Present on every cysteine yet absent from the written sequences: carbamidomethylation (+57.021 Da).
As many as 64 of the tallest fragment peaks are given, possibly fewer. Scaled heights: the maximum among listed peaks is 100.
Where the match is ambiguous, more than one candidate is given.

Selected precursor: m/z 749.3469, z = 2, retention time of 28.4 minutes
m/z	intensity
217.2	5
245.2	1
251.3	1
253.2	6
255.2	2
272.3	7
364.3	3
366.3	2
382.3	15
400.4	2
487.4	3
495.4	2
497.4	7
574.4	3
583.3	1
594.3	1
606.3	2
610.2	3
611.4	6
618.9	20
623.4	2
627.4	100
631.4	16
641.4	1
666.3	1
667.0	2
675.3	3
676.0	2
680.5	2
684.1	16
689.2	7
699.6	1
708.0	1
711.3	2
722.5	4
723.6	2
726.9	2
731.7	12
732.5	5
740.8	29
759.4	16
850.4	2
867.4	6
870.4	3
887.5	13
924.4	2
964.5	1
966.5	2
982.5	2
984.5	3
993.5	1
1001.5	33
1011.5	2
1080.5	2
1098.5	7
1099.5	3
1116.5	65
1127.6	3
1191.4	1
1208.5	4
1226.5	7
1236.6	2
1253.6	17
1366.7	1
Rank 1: MLHDNQQGSSQPR [confident]
Mods: none
Monoisotopic mass: 1496.6790 Da
Share of listed intensity explained: 74%
Bonds covered: 11 of 12
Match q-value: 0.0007
Protein: PDZ and LIM domain protein 3 (PDLIM3, A0A6J0UD35)
Position in protein: 236-248
Protein's organism: Pogona vitticeps
Observed mass: 1496.679 Da
Order not shown by the fragments: P12-R13
Fragment ions:
217.2	5	a2
245.2	1	b2
251.3	1	n/a
253.2	6	n/a
255.2	2	y2-NH3
272.3	7	y2
364.3	3	b3-H2O
366.3	2	n/a
382.3	15	b3 or y3-H2O
400.4	2	y3
487.4	3	y4
495.4	2	n/a
497.4	7	b4
574.4	3	y5
583.3	1	n/a
594.3	1	n/a
606.3	2	n/a
610.2	3	n/a
611.4	6	b5
618.9	20	n/a
623.4	2	n/a
627.4	100	y11^2
631.4	16	y6
641.4	1	n/a
666.3	1	n/a
667.0	2	n/a
675.3	3	n/a
676.0	2	n/a
680.5	2	n/a
684.1	16	y12^2
689.2	7	n/a
699.6	1	n/a
708.0	1	n/a
711.3	2	n/a
722.5	4	b6-NH3
723.6	2	b6-NH3 13C
726.9	2	n/a
731.7	12	n/a
732.5	5	n/a
740.8	29	n/a
759.4	16	y7
850.4	2	b7-NH3
867.4	6	b7
870.4	3	y8-NH3
887.5	13	y8
924.4	2	b8
964.5	1	n/a
966.5	2	n/a
982.5	2	n/a
984.5	3	y9-NH3
993.5	1	b9-H2O
1001.5	33	y9
1011.5	2	b9
1080.5	2	b10-H2O
1098.5	7	n/a
1099.5	3	n/a
1116.5	65	y10
1127.6	3	n/a
1191.4	1	n/a
1208.5	4	b11-H2O
1226.5	7	b11
1236.6	2	y11-NH3
1253.6	17	y11
1366.7	1	n/a

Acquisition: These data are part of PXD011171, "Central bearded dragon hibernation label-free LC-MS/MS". The sample was taken from Pogona vitticeps. The proteins had been digested by trypsin. Spectrometer: Orbitrap Fusion Lumos. Low-resolution MS/MS; allow 0.5 m/z on fragment masses.